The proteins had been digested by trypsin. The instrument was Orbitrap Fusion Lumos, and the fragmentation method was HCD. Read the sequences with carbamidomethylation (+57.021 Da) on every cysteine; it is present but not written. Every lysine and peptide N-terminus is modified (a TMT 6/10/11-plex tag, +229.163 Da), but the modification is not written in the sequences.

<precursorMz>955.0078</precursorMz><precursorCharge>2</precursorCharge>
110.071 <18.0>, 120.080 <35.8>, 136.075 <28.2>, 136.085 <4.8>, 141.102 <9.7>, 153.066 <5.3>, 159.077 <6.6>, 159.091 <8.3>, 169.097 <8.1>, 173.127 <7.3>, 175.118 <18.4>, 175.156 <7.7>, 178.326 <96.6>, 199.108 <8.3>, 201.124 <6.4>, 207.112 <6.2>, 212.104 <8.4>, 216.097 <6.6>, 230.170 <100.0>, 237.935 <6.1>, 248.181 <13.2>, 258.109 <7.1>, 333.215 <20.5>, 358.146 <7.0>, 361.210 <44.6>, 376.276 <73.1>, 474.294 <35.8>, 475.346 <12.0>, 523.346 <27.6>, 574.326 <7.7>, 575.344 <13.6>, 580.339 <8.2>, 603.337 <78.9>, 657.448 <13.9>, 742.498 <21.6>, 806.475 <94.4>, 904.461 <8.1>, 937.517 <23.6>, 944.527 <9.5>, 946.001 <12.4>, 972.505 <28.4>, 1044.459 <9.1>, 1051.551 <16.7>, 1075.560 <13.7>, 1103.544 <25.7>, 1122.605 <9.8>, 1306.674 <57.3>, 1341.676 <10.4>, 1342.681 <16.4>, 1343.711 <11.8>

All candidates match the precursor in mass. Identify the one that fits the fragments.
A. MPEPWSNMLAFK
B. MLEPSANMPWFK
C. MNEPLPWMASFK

B

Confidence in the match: 99%
Annotation: {"y1": 376.28, "y2": 523.35, "y4": 806.48, "y5": 937.52, "y6": 1051.55, "y7": 1122.61, "y9": 1306.67, "b1": 361.21, "b2": 474.29, "b3": 603.34, "b7": 972.51, "b8": 1103.54, "a1": 333.22, "a3": 575.34, "parent-18(2+)": 946.00, "internal SA": 159.08, "imm. F": 120.08, "imm. W": 159.09, "whole tag": 230.17}